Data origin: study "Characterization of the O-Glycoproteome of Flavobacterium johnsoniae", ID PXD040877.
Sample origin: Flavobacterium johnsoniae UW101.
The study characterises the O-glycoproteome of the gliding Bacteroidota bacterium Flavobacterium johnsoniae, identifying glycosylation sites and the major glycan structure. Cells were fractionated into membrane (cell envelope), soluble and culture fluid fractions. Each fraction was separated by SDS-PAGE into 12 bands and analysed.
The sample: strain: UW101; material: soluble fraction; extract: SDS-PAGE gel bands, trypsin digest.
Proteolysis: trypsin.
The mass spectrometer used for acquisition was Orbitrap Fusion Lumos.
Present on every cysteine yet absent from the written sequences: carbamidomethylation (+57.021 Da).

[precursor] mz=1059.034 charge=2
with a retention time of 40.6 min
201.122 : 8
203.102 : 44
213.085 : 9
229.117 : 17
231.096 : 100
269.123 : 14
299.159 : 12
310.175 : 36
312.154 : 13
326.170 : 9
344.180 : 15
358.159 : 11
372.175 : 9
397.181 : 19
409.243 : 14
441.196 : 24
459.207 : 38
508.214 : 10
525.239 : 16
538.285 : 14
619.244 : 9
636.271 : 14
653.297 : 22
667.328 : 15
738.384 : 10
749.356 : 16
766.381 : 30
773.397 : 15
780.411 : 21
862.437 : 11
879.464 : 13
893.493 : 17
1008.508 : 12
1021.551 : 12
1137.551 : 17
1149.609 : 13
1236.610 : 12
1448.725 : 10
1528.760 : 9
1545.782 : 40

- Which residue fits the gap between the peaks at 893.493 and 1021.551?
  The residue matching the gap of 128.058 is glutamine (Q), residue mass 128.059.

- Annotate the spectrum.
  internal-LD-CO 201.122, a2 203.102, b2-H2O 213.085, internal-LD 229.117, b2 231.096, internal-PGN 269.123, y2 310.175, b3-H2O 326.170, b3 344.180, internal-ELD 358.159, internal-LEE 372.175, internal-PGNQ 397.181, y3 409.243, b4-H2O 441.196, b4 459.207, internal-PGNQQ 525.239, y4 538.285, internal-PGNQQQ 653.297, y5 667.328, y13²⁺ 773.397, y6 780.411, y7 893.493, y17²⁺ 1008.508, y8 1021.551, y9 1149.609, y12 1448.725, y13-NH3 1528.760, y13 1545.782

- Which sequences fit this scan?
  1. TELDLPGNQQQLLEEVYK (confidence 99%)

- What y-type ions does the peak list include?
  y2, y3, y4, y5, y6, y7, y8, y9, y12, y13 and y17.

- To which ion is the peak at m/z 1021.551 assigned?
  Identity of m/z 1021.551: y8 - the last 8 residues (QLLEEVYK), charge 1+.

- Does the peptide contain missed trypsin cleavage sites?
  No site was missed.